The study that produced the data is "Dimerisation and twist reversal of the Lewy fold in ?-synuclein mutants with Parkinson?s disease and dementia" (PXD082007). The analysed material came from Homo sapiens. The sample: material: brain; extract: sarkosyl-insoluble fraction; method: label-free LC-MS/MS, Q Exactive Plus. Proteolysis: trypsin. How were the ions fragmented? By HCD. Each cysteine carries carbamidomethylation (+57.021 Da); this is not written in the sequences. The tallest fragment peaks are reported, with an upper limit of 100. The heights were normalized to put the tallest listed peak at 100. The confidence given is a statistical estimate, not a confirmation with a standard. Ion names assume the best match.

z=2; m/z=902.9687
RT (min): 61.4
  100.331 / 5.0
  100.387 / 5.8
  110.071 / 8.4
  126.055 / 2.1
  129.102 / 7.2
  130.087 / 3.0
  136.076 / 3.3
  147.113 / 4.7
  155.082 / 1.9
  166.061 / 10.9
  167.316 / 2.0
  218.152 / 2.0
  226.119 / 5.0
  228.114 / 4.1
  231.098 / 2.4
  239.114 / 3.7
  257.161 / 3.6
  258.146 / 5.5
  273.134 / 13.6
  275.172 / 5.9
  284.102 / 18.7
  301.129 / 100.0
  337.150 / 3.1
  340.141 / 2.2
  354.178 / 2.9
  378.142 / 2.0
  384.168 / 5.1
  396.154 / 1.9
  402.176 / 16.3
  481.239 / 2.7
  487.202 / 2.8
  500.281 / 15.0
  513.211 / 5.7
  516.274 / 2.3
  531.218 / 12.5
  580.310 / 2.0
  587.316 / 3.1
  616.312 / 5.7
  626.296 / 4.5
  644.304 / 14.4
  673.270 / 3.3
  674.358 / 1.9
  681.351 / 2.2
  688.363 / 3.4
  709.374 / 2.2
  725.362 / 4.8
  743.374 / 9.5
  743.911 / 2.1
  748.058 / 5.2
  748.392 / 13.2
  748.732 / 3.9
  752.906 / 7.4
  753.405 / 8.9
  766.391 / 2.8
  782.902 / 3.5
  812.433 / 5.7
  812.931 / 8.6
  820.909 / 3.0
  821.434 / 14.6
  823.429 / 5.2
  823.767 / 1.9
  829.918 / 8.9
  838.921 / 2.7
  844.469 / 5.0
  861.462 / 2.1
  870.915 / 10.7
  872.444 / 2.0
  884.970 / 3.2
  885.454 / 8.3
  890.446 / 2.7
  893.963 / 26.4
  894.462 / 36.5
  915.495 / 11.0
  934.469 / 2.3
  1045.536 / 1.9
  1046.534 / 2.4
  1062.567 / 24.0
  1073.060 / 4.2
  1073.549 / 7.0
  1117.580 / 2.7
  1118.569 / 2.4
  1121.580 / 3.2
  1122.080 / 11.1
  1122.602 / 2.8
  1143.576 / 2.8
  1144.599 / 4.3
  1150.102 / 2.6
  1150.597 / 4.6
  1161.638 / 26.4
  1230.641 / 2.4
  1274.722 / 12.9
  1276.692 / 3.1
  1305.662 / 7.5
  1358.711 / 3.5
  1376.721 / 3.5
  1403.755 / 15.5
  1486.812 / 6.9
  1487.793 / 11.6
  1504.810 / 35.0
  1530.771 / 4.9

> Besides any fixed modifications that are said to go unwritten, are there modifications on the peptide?
Modifications to report: none.

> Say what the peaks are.
147.113: y1 +K, 275.172: y2 +Q, 500.281: y4 +PQ, 587.316: y5 +S, 688.363: y6 +T, 844.469: y7 +R, 915.495: y8 +A, 1062.567: y9 +F, 1161.638: y10 +V, 1274.722: y11 +I, 1403.755: y12 +E, 1504.810: y13 +T, 752.906: y13++, 821.434: y14++ +H, 301.129: b2 +YH, 402.176: b3 +T, 531.218: b4 +E, 644.304: b5 +I, 743.374: b6 +V, 890.446: b7 +F, 481.239: b8++ +A, 1117.580: b9 +R, 1305.662: b11 +TS, 1530.771: b13 +PQ, 829.918: b14++ +Q, 129.102: y1-H2O, 130.087: y1-NH3, 257.161: y2-H2O, 258.146: y2-NH3, 1045.536: y9-NH3, 1144.599: y10-NH3, 1486.812: y13-H2O, 1487.793: y13-NH3, 743.911: y13-H2O++, 812.433: y14-H2O++, 812.931: y14-NH3++, 384.168: b3-H2O, 513.211: b4-H2O, 626.296: b5-H2O, 725.362: b6-H2O, 820.909: b14-H2O++, 273.134: a2, 616.312: a5, 893.963: p-H2O++, 894.462: p-NH3++, 226.119: PQ internal, 231.098: TE internal, 239.114: HT internal, 354.178: PQQ internal, 110.071: imm(H), 136.076: imm(Y), 753.405: y13++ iso1

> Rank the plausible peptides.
{"YHTEIVFARTSPQQK": "almost certain, 99%"}

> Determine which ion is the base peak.
The ion at m/z 301.129 is b2, corresponding to the first 2 residues (YH), charge 1+.

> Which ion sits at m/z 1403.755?
m/z 1403.755 is assigned as y12, that is, the last 12 residues (EIVFARTSPQQK), charge 1+.